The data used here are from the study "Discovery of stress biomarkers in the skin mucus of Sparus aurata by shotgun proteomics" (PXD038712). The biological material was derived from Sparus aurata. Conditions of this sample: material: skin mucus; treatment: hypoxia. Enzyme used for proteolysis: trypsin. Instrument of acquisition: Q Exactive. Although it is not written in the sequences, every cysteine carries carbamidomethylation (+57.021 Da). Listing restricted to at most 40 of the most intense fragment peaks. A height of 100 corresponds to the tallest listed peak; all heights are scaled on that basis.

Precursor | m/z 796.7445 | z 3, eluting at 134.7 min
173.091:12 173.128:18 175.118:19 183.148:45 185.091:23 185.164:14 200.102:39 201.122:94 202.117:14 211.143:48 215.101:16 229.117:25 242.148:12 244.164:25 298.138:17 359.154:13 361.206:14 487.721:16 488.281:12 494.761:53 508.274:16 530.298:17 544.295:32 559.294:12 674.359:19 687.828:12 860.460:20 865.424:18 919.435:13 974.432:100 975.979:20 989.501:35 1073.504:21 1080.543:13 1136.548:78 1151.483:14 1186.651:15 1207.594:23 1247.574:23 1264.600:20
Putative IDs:
  DIPLIQVDAHNVVPCWEASPK: uncertain, 60%
Peak annotations: {"y2": 244.164, "y8": 974.432, "y8++": 487.721, "y9": 1073.504, "y19++": 1080.543, "b2": 229.117, "a2": 201.122}
Likely also present: VDTAAFESVWNNIK (2+), giving b2 215.101, y4 488.281, y5 674.359, y7 860.460, y8 989.501